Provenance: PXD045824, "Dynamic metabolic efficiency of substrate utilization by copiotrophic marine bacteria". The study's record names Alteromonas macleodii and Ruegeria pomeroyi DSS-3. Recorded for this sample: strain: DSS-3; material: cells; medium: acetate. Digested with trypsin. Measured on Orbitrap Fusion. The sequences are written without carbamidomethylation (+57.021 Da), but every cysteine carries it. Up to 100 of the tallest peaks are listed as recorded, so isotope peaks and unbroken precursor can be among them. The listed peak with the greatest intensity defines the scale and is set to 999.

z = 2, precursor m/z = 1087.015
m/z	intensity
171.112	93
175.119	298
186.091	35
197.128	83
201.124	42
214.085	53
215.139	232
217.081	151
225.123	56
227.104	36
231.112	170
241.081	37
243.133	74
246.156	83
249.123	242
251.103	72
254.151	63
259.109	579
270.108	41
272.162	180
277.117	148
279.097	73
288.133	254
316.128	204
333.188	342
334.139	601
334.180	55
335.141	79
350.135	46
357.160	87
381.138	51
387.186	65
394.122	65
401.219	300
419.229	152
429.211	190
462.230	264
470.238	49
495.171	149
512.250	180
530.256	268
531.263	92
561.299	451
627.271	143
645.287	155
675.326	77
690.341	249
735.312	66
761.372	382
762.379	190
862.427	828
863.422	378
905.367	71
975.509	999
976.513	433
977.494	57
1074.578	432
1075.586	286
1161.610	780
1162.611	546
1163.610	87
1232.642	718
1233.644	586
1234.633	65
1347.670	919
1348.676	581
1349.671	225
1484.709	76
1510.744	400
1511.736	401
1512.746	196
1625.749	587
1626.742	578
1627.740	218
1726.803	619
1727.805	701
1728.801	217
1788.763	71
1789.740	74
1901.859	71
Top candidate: EFGLTDYDASVLTAEVESAR (firm)
Mods: none | Calculated monoisotopic mass: 2172.0223 Da | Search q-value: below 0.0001 | Protein: Aspartyl/glutamyl-tRNA(Asn/Gln) amidotransferase subunit B (gatB, Q5LPK1)
Identified fragments: 175.119 is y1, 246.156 is y2, 333.188 is y3, 462.230 is y4, 561.299 is y5, 690.341 is y6, 761.372 is y7, 862.427 is y8, 975.509 is y9, 1074.578 is y10, 1161.610 is y11, 1232.642 is y12, 1347.670 is y13, 1510.744 is y14, 1625.749 is y15, 1726.803 is y16, 277.117 is b2, 334.139 is b3, 259.109 is b2-H2O, 316.128 is b3-H2O, 429.211 is b4-H2O, 530.256 is b5-H2O, 645.287 is b6-H2O, 249.123 is a2, 171.112 is int(GL), 197.128 is int(LT-H2O), 215.139 is int(LT), 217.081 is int(TD), 251.103 is int(DY-CO), 254.151 is int(GLT-H2O), 272.162 is int(GLT), 279.097 is int(DY), 350.135 is int(YDA), 387.186 is int(GLTD), 394.122 is int(DYD), 419.229 is int(FGLT), 495.171 is int(TDYD), 335.141 is b3 isotope, 531.263 is b5-H2O isotope, 762.379 is y7 isotope, 976.513 is y9 isotope, 1075.586 is y10 isotope, 1162.611 is y11 isotope, 1163.610 is y11 2nd isotope, 1233.644 is y12 isotope, 1348.676 is y13 isotope, 1349.671 is y13 2nd isotope, 1511.736 is y14 isotope, 1512.746 is y14 2nd isotope, 1626.742 is y15 isotope, 1627.740 is y15 2nd isotope, 1727.805 is y16 isotope, 1728.801 is y16 2nd isotope